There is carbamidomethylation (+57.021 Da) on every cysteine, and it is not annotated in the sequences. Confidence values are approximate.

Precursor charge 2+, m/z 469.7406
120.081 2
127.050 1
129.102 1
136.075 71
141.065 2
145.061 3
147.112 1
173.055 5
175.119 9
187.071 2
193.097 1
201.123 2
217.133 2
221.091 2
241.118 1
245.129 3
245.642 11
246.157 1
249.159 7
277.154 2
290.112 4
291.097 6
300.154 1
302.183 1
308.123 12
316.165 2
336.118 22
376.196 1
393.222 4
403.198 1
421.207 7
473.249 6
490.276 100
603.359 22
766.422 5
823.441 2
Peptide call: N(deam)GYLPFAR (confidence 99%)
Modified residues: deamidation on N1
Calculated monoisotopic mass: 937.4658 Da
Mass error: +0.9 ppm
Matched intensity: 91%
Backbone bonds with an ion: 7 of 7
Source protein: Beta-amylase (AXG93_4346s1230, A0A176WRX4)
Position in protein: 320-327
Residues whose order the peaks leave open: none
Peaks accounted for: 120.08: immonium F, 136.08: immonium Y, 145.06: a2, 173.06: b2, 175.12: y1, 193.10: internal GY-CO, 217.13: internal PF-CO, 221.09: internal GY, 245.13: internal PF, 245.64: y4 2+, 246.16: y2, 249.16: internal YL-CO, 277.15: internal YL, 302.18: y5 2+, 308.12: a3, 316.17: internal PFA, 336.12: b3, 376.20: y3-NH3, 393.22: y3, 473.25: y4-NH3, 490.28: y4, 603.36: y5, 766.42: y6, 823.44: y7

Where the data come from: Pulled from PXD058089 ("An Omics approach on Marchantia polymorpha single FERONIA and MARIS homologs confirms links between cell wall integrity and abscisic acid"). Organism: Marchantia polymorpha. Recorded for this sample: run type: fraction series; material: thallus with rhizoids; pooled conditions: Tak-1, Tak-2, Mpfer-1, Mpmri-1; extract: strong cation exchange fractionation; fraction: SCX fraction 6. The proteins had been digested by trypsin. The measurements used Q Exactive Plus as the mass spectrometer and HCD for fragmentation.